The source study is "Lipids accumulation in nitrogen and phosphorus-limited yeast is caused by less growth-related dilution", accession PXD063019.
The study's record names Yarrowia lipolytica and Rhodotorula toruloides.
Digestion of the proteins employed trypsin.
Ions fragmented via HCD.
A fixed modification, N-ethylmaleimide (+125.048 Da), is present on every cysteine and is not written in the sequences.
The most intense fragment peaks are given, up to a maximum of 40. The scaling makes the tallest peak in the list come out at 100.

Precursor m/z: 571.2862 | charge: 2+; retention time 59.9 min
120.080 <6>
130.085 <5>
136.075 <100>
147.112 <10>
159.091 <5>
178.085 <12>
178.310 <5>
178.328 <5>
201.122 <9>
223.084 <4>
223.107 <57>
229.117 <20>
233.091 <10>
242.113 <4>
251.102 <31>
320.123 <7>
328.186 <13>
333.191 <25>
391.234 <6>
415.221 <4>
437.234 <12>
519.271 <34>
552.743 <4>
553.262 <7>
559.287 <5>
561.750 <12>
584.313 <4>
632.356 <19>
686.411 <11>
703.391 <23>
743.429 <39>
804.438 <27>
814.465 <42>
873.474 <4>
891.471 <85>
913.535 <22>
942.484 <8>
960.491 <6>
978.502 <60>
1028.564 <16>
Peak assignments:
147.11,y_1+
333.19,y_2+
519.27,y_3+
632.36,y_4+
703.39,y_5+
804.44,y_6+
891.47,y_7+
978.50,y_8+
251.10,b_2+
130.09,y_1-NH3+
437.23,y_7-H2O++
960.49,y_8-H2O+
233.09,b_2-H2O+
320.12,b_3-H2O+
223.11,a_2+
136.08,imm Y
159.09,imm W
First choice: YSSTAIWWK
Confidence: firm
Not ruled out: -
Chemical formula: C56H76N12O14
Theoretical neutral mass: 1140.5604 Da
Backbone bonds with an ion: 8 of 8
Neutral mass: 1140.558 Da
Stretches of unproven order: none